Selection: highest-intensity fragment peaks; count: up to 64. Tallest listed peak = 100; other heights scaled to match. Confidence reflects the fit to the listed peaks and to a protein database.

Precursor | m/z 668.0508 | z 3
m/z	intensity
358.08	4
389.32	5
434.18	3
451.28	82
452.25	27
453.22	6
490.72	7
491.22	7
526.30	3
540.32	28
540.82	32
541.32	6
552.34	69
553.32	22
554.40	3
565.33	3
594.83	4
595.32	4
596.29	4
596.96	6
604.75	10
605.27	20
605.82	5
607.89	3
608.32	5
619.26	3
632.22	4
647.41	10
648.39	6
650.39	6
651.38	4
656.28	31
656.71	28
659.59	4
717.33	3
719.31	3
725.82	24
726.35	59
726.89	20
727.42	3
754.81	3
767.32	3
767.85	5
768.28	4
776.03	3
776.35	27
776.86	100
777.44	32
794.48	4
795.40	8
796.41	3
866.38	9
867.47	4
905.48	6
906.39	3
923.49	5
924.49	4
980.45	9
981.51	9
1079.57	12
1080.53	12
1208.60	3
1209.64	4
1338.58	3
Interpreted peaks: 451.28 (y1); 490.72 (b6++); 540.32 (b7++); 552.34 (y2); 553.32 (y2 13C); 565.33 (b2); 605.27 (b8++); 647.41 (y3-H2O); 719.31 (y10++); 726.35 (b10++); 776.03 (y11++); 776.86 (b11++); 777.44 (b4-H2O or y4-NH3); 794.48 (y4); 795.40 (b4); 796.41 (b4 13C); 866.38 (b5); 867.47 (b5 13C); 905.48 (y5-H2O); 906.39 (y5-H2O 13C); 923.49 (y5); 980.45 (b6); 1079.57 (b7); 1208.60 (b8)
Rank 1: [+304.2071]-FLTEANVEELTK[+304.2071]
Assignment confidence: 99%
PTMs: a TMTpro tag on the N-terminus and a TMTpro tag on K12
Formula: C78[13C]14H150N16[15N]4O28
Monoisotopic mass: 2001.1280 Da
Mass error: +1.3 ppm
Share of listed intensity explained: 60%
Backbone bonds with an ion: 9 of 11
Taxon: Streptomyces formicae
Residues whose order the peaks leave open: T3-E4, E9-L10

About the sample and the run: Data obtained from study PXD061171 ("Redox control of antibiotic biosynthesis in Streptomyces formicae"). Species of origin: Streptomyces formicae. Conditions of this sample: material: whole-cell biomass; medium: SFM agar; time: 5 days growth. Digestion was done with trypsin. Precursors were fragmented using CID; instrument: Orbitrap Eclipse. Fragments were measured at unit resolution, so match them within 0.5 m/z.